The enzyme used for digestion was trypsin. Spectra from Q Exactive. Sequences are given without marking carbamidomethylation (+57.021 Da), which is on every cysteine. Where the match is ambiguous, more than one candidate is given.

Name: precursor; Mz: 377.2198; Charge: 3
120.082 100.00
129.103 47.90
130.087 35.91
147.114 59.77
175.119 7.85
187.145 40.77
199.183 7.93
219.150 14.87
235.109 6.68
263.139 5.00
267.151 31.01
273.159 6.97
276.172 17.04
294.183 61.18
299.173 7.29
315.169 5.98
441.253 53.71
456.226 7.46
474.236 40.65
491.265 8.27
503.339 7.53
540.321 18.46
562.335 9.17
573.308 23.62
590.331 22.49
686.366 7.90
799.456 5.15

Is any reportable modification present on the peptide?
No, none.

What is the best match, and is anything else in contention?
  KFTNVVFFK (firm)

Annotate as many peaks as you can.
- 120.082: immonium F
- 129.103: y_1-H2O
- 130.087: y_1-NH3
- 147.114: y_1
- 276.172: b_2
- 294.183: y_2
- 315.169: TNV internal
- 441.253: y_3
- 474.236: b_4-NH3
- 491.265: b_4
- 540.321: y_4
- 562.335: a_5
- 573.308: b_5-NH3
- 590.331: b_5

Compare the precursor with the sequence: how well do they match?
theoretical_mz=377.2183; error=+3.9 ppm.

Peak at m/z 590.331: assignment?
m/z 590.331, ion b_5, the first 5 residues (KFTNV), charge 1+.

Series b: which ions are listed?
b2, b4 and b5.